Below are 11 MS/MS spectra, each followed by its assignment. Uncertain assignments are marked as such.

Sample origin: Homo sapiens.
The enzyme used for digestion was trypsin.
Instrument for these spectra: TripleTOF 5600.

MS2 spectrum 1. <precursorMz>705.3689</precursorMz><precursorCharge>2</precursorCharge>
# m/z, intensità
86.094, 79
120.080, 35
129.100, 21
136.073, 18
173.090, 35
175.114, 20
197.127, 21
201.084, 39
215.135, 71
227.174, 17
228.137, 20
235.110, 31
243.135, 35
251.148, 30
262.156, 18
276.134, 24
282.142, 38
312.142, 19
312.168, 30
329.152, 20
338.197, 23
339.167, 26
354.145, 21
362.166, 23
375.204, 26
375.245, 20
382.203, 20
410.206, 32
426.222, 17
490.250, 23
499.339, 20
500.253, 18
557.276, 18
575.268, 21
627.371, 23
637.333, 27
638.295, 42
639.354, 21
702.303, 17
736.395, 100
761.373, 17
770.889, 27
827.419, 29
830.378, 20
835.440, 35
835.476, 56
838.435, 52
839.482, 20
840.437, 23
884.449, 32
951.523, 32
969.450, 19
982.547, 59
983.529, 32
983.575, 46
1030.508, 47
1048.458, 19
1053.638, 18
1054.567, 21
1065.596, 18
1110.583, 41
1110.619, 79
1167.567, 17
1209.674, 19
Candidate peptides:
- EAVGAFVVFDISR (99%)
Formula: C65H100N16O19
Bond coverage: 6 of 12
Peaks accounted for: 736.395 is y6+, 86.094 is imm(L/I), 982.547 is y8+, 835.476 is y7+, 1110.583 is y10+, 201.084 is b2+, 282.142 is b3-H2O+, 120.080 is imm(F), 173.090 is a2+, 410.206 is b5-H2O+, 637.333 is y5+, 339.167 is b4-H2O+, 375.204 is int VGAF, 276.134 is int GAF, 228.137 is int AVG, 1209.674 is y11+, 557.276 is b6-H2O+

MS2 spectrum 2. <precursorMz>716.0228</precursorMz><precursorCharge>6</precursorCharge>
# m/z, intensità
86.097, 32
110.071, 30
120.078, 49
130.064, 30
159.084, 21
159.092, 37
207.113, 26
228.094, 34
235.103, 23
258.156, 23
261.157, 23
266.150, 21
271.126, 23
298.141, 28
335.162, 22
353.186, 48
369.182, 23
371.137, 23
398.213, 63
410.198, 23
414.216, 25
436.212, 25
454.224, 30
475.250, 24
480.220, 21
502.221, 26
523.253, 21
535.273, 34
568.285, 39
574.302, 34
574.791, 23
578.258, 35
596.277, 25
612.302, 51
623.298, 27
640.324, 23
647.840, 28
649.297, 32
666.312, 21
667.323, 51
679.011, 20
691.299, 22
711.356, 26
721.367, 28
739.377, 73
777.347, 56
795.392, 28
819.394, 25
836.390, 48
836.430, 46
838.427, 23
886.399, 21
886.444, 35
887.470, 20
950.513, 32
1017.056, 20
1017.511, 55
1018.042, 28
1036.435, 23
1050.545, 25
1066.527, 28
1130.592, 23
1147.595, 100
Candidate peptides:
- GSTPEAAAQVVQWVSFADSDIVPPASTWVFPTLGIMHHNK (60%)
Peaks accounted for: 1147.595 is y10+, 398.213 is y3+, 120.078 is imm(F), 836.430 is y7+, 159.092 is imm(W), 574.302 is y10++, 535.273 is y4+, 228.094 is b3-H2O+, 649.297 is y5-NH3+, 86.097 is imm(L/I), 454.224 is int PPAST, 110.071 is imm(H), 647.840 is y11++, 298.141 is int PEA, 596.277 is b7-H2O+, 819.394 is y7-NH3+, 1050.545 is y9+, 475.250 is y8++, 261.157 is y2+, 1130.592 is y10-NH3+, 410.198 is y7-NH3++, 266.150 is int PPA, 666.312 is y5+

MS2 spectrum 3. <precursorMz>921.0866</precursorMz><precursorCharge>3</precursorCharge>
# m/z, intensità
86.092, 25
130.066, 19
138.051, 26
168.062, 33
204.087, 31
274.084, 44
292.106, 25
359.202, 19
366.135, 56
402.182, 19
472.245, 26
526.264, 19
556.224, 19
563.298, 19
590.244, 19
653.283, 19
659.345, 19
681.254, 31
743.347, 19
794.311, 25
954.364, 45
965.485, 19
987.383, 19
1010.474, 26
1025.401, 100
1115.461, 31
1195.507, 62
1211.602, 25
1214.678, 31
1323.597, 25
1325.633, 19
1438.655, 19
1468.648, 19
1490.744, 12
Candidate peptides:
- TLWAHC(cam)WC(cam)PLLQGIAC(cam)LC(cam)C(cam)DAR (90%)
Formula: C118H181N35O32S5
Bond coverage: 5 of 21
Peaks accounted for: 1025.401 is y8+, 1195.507 is y10+, 954.364 is y7+, 681.254 is y5+, 1115.461 is b8+, 402.182 is int GIAC(cam), 653.283 is y11-H2O++

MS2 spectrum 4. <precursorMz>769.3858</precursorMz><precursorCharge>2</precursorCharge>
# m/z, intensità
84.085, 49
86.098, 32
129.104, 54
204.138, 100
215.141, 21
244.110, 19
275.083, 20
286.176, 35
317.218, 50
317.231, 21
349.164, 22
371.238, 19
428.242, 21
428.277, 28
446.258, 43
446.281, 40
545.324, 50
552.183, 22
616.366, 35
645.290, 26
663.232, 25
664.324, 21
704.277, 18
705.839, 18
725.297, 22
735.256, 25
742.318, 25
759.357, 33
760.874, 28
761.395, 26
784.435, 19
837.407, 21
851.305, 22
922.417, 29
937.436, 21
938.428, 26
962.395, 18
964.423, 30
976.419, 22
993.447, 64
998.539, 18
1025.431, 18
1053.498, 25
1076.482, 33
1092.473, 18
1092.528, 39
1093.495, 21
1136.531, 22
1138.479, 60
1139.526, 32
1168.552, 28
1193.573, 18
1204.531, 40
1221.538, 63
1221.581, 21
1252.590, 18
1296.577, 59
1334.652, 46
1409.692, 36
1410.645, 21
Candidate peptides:
- KLENC(cam)NYAVELGK (75%)
- KIENC(cam)NYAVELGK (25%)
Peaks accounted for for the first candidate: 204.138 is y2+, 993.447 is b8+, 1221.538 is b10+, 1296.577 is y11+, 129.104 is y1-H2O+, 317.218 is y3+, 545.324 is y5+, 1334.652 is b11+, 446.258 is y4+, 1204.531 is b10-NH3+, 1092.528 is b9+, 1409.692 is y12+, 616.366 is y6+, 759.357 is b6+, 86.098 is imm(L/I), 922.417 is b7+, 760.874 is prec-NH3++, 645.290 is b5+, 1053.498 is y9+, 742.318 is b6-NH3+, 552.183 is int NC(cam)NY, 976.419 is b8-NH3+, 428.242 is y4-H2O+, 275.083 is int NC(cam)

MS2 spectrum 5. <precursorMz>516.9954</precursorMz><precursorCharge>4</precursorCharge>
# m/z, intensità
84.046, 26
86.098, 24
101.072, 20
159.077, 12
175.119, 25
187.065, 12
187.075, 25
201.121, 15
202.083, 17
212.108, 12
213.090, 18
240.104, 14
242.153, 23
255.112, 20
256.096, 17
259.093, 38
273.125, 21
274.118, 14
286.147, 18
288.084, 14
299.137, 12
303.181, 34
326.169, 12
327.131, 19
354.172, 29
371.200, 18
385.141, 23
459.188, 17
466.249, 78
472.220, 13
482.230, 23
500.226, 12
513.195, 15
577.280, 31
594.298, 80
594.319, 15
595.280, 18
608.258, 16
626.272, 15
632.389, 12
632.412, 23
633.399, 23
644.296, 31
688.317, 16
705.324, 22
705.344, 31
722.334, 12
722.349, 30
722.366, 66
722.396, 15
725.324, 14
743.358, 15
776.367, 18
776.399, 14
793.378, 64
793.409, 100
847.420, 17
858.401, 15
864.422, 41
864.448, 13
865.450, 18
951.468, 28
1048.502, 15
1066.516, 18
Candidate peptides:
- EELQSGVDAANSAAQQYQR (99%)
Formula: C84H133N27O34
Bond coverage: 13 of 18
Peaks accounted for: 793.409 is y6+, 594.298 is y4+, 466.249 is y3+, 722.366 is y5+, 864.422 is y7+, 259.093 is b2+, 303.181 is y2+, 577.280 is y4-NH3+, 644.296 is b6+, 354.172 is b3-H2O+, 951.468 is y8+, 84.046 is imm(E-H2O), 175.119 is y1+, 86.098 is imm(L/I), 242.153 is int LQ, 482.230 is b4-H2O+, 705.324 is y5-NH3+, 101.072 is imm(Q), 595.280 is y11-H2O++, 286.147 is y2-NH3+, 776.367 is y6-NH3+, 202.083 is int NS, 847.420 is y7-NH3+, 858.401 is b8+, 626.272 is b6-H2O+, 743.358 is b7+, 159.077 is int SA, 500.226 is b4+

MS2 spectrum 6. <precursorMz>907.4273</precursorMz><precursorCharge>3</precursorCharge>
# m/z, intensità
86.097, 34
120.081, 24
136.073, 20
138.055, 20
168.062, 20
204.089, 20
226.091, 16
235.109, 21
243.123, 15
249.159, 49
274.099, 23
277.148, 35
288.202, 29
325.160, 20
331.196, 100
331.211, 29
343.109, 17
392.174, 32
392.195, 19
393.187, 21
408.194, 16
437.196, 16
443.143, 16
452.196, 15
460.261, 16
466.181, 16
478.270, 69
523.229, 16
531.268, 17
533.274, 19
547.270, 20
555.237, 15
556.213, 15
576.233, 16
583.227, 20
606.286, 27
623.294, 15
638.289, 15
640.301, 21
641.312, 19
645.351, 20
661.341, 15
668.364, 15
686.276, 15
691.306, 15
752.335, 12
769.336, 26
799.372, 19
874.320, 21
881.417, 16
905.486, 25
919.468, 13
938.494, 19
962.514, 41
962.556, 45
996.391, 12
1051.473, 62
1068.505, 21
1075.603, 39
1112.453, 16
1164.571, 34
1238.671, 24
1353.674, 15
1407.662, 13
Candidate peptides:
- YIDYLMTWVQDQLDDETLFPSK (90%)
Formula: C125H182N26O40S
Bond coverage: 6 of 21
Peaks accounted for: 331.196 is y3+, 478.270 is y4+, 249.159 is a2+, 86.097 is imm(L/I), 1164.571 is y10+, 120.081 is imm(F), 1068.505 is b8-H2O+, 799.372 is b6+, 408.194 is int YLM, 460.261 is y4-H2O+, 555.237 is b4+, 1407.662 is y12+

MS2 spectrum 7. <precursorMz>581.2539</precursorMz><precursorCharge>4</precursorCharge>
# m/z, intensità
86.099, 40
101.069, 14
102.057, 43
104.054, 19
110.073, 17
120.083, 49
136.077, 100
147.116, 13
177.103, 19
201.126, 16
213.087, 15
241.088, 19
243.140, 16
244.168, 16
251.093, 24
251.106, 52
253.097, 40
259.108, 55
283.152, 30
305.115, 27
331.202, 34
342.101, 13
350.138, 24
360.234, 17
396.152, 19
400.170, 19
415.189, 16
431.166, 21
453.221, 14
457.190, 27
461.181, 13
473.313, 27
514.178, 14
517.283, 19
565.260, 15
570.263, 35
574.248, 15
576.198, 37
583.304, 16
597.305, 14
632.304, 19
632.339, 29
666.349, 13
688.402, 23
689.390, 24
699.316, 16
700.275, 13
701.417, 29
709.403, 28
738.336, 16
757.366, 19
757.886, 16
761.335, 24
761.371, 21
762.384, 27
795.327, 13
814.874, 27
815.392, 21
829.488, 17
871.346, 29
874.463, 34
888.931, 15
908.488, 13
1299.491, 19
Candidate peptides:
- DHFGLEGDEESTMLEDSVSPK (90%)
Formula: C97H148N24O40S
Bond coverage: 13 of 20
Peaks accounted for: 120.083 is imm(F), 102.057 is imm(E), 253.097 is b2+, 86.099 is imm(L/I), 570.263 is b5+, 874.463 is y8+, 331.202 is y3+, 632.339 is y6+, 871.346 is b8+, 457.190 is b4+, 761.371 is y7+, 104.054 is imm(M), 400.170 is b3+, 1299.491 is b12-H2O+, 110.073 is imm(H), 415.189 is int LEGD, 244.168 is y2+, 699.316 is b6+, 738.336 is b7-H2O+, 597.305 is y11++, 147.116 is y1+

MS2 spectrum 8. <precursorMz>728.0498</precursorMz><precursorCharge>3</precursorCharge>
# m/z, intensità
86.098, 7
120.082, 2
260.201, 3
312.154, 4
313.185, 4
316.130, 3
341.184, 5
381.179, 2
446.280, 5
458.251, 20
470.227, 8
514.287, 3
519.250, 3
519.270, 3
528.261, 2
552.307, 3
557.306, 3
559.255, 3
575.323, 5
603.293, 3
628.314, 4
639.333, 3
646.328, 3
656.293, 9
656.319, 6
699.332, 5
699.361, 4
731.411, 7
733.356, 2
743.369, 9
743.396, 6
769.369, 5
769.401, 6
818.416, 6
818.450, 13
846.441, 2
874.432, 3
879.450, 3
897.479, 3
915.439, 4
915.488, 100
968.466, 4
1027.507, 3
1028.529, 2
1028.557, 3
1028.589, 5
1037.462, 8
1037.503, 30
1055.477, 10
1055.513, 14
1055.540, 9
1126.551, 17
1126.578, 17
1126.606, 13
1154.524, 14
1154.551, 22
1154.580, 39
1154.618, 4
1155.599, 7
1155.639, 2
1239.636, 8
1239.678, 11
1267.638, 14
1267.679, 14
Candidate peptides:
- (pyro)-QLSSSGRPTASVIPSGVEWIK (99%)
Formula: C97H156N26O31
Bond coverage: 11 of 20
Peaks accounted for: 915.488 is y8+, 1154.580 is b12+, 1037.503 is b11-H2O+, 458.251 is y8++, 1267.679 is b13+, 1055.513 is b11+, 818.450 is y7+, 1239.678 is a13+, 470.227 is int PSGVE, 86.098 is imm(L/I), 731.411 is y6+, 446.280 is y3+, 1028.589 is y9+, 699.332 is b7+, 341.184 is int PSGV, 575.323 is y4+, 968.466 is b10+, 312.154 is b3+, 897.479 is y8-H2O+, 519.250 is b11-H2O++, 260.201 is y2+, 316.130 is int EW, 557.306 is y4-H2O+, 381.179 is b4-H2O+, 528.261 is b11++

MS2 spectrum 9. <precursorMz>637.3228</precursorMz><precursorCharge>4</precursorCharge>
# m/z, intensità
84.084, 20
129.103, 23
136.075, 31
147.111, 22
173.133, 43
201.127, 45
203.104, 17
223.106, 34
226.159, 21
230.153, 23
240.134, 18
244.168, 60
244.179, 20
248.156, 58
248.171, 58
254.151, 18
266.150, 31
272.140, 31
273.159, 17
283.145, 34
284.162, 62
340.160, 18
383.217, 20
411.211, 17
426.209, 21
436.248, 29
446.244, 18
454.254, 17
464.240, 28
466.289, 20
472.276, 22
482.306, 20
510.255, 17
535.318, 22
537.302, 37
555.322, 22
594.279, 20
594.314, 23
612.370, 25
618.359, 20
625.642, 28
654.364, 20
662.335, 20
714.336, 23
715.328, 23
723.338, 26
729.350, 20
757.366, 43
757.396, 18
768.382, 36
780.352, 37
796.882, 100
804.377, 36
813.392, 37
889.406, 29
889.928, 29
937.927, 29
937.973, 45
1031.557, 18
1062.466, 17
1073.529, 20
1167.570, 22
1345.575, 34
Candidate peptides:
- VTTVVATPGQGPDRPQEVSYTDTK (99%)
Formula: C109H176N30O40
Bond coverage: 13 of 23
Peaks accounted for: 796.882 is y14++, 284.162 is b3-H2O+, 248.156 is y2+, 201.127 is b2+, 173.133 is a2+, 813.392 is y7+, 768.382 is y13++, 136.075 is imm(Y), 889.406 is y16++, 625.642 is y17+++, 464.240 is y4+, 129.103 is y1-H2O+, 230.153 is y2-H2O+, 714.336 is y6+, 147.111 is y1+, 1167.570 is y10+, 426.209 is int GPDR, 1073.529 is y20++, 482.306 is b5-H2O+, 662.335 is y11++

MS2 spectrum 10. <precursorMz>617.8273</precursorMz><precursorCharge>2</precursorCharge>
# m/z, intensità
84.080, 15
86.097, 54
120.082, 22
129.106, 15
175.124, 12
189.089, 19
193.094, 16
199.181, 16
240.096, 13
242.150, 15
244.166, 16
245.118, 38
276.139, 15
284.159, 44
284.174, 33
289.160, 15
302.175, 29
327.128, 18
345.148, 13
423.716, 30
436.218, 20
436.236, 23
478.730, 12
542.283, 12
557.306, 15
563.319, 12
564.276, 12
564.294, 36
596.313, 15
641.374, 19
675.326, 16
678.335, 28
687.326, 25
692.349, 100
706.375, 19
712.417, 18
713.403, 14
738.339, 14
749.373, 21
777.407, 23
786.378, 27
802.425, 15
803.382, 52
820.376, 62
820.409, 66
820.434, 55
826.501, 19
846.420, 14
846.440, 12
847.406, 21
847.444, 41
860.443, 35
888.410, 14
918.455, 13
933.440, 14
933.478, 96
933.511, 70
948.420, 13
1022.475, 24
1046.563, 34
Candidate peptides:
- STILQQQFNR (99%)
Formula: C53H87N17O17
Bond coverage: 7 of 9
Peaks accounted for: 692.349 is y5+, 933.478 is y7+, 820.409 is y6+, 86.097 is imm(L/I), 803.382 is y6-NH3+, 284.159 is b3-H2O+, 564.294 is y4+, 1046.563 is y8+, 302.175 is b3+, 436.236 is y3+, 120.082 is imm(F), 189.089 is b2+, 675.326 is y5-NH3+, 289.160 is y2+

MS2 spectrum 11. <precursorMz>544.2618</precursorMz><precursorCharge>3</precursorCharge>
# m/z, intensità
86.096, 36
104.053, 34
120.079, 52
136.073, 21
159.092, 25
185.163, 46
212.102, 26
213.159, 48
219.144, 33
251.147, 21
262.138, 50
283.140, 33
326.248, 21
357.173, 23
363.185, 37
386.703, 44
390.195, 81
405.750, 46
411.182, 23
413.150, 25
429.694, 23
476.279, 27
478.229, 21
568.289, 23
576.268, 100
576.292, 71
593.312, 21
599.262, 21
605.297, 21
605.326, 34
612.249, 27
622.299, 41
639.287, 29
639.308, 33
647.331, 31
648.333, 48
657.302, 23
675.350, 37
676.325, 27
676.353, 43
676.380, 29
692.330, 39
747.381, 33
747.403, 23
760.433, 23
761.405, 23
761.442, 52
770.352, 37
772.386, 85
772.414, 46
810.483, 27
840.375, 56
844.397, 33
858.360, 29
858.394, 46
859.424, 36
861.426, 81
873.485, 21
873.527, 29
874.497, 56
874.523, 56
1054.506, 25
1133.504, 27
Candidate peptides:
- QDLPNAMNAAEITDK (95%)
Formula: C67H111N19O26S
Bond coverage: 8 of 14
Peaks accounted for: 861.426 is y8+, 262.138 is y2+, 676.353 is y6+, 770.352 is b7+, 363.185 is y3+, 86.096 is imm(L/I), 104.053 is imm(M), 639.308 is b6+, 844.397 is y8-NH3+, 747.381 is y7+, 476.279 is y4+, 357.173 is b3+
Likely interfering peptide: FVIHC(cam)NSPVWGADK (3+, m/z 543.93): 390.195 is y4+, 859.424 is y8+, 1054.506 is b9+, 1133.504 is y10+